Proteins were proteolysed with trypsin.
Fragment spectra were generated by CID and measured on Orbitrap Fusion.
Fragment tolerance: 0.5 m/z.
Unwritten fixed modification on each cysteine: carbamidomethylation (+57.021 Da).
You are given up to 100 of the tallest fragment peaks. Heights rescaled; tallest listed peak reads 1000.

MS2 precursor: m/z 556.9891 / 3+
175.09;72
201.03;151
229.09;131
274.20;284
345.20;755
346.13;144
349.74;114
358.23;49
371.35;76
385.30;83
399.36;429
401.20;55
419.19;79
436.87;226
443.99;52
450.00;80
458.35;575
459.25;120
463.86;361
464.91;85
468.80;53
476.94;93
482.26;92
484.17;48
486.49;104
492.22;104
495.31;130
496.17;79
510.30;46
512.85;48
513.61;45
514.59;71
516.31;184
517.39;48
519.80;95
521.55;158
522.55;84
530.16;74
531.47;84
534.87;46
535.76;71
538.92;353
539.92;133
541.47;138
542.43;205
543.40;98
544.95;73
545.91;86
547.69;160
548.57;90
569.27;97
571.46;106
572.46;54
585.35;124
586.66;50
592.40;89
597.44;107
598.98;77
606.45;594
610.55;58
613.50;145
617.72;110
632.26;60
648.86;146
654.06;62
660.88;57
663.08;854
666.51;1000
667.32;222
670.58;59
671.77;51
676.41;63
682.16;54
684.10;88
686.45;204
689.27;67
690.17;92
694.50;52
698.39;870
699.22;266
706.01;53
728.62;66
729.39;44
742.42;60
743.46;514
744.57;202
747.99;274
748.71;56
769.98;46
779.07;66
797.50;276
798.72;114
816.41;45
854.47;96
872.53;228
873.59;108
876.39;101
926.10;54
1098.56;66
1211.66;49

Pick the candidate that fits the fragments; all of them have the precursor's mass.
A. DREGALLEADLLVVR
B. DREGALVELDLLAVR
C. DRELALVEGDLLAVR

C, peptide DRELALVEGDLLAVR. b and y ions matched in the spectrum: 16 for A, 19 for B and 27 for C.

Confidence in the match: 99%
Annotation:
| m/z | ion |
|---|---|
| 175.09 | y1 |
| 274.20 | y2 |
| 345.20 | y3 |
| 458.35 | y4 |
| 571.46 | y5 |
| 686.45 | y6 |
| 743.46 | y7 |
| 872.53 | y8 |
| 436.87 | y8++ |
| 486.49 | y9++ |
| 401.20 | b3 |
| 201.03 | b3++ |
| 585.35 | b5 |
| 349.74 | b6++ |
| 797.50 | b7 |
| 399.36 | b7++ |
| 463.86 | b8++ |
| 492.22 | b9++ |
| 1098.56 | b10 |
| 1211.66 | b11 |
| 606.45 | b11++ |
| 663.08 | b12++ |
| 747.99 | b14++ |
| 854.47 | y8-H2O |
| 597.44 | b11-H2O++ |
| 698.39 | b6 or b13++ |
| 459.25 | y4 isotope |
| 572.46 | y5 isotope |
| 744.57 | y7 isotope |
| 873.59 | y8 isotope |